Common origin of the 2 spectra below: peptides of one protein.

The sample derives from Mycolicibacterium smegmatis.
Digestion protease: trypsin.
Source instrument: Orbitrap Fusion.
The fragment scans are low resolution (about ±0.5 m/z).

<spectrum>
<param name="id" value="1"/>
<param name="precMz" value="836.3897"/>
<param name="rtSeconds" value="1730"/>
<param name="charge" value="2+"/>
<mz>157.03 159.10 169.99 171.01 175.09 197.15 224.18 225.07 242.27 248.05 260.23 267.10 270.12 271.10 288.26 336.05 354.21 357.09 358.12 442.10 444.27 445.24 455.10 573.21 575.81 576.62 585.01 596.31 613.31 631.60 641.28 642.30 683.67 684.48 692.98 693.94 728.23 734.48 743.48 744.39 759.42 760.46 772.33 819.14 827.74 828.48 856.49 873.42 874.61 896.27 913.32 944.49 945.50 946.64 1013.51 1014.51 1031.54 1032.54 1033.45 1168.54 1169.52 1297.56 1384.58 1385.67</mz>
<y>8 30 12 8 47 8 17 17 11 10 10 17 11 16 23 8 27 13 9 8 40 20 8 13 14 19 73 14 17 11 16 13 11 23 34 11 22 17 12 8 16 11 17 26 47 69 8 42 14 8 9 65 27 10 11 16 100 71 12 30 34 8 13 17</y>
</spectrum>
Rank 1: WTSEHSANGEEGVLR, 99%
Identified fragments:
mz,ion
1031.54,y10
585.01,y11^2
1032.54,y10 iso1
944.49,y9
175.09,y1
827.74,prec-H2O^2
873.42,y8
444.27,y4
692.98,y13^2 or b13^2
1168.54,y11
945.50,y9 iso1
288.26,y2 or b2
728.23,b6
734.48,y14-H2O^2
613.31,a5
641.28,b5
759.42,y7
1014.51,y10-NH3
271.10,y2-NH3 or b2-NH3
874.61,y8 iso1
1384.58,y13 or b13
573.21,y5
357.09,b3-H2O
743.48,y14^2
270.12,b2-H2O
1013.51,y10-H2O
260.23,a2
913.32,b8
157.03,y1-H2O
896.27,b8-NH3
1297.56,y12

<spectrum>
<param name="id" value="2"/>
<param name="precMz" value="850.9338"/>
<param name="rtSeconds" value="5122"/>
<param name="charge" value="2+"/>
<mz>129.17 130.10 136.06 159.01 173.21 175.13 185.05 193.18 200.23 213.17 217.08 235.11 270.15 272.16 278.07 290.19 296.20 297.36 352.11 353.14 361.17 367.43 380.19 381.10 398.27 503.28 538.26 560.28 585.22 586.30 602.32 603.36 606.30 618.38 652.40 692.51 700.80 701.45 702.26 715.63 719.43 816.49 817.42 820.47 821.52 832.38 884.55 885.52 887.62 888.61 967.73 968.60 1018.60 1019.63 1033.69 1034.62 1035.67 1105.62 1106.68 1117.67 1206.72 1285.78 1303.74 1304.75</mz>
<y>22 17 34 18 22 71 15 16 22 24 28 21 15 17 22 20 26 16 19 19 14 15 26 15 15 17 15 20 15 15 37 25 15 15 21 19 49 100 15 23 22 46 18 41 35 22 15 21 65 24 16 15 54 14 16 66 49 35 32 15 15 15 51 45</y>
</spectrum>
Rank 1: EGGGPPTAFATIGALADR, 99%
Identified fragments:
mz,ion
175.13,y1
1034.62,y10
887.62,y9
1303.74,y13
1035.67,y10 iso1
700.80,y14^2
816.49,y8
1304.75,y13 iso1
602.32,y6
1105.62,y11
380.19,b5-H2O
888.61,y9 iso1
885.52,b10
652.40,y13^2
290.19,y2
817.42,y8 iso1
159.01,a2
272.16,y2-H2O
1206.72,y12
398.27,b5
361.17,y3

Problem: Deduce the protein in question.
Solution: Aminotransferase class IV (dat, I7GEU9).

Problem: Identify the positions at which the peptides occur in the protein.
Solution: WTSEHSANGEEGVLR (79-93), EGGGPPTAFATIGALADR (101-118).

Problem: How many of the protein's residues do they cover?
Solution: 11% (33 of 289 residues).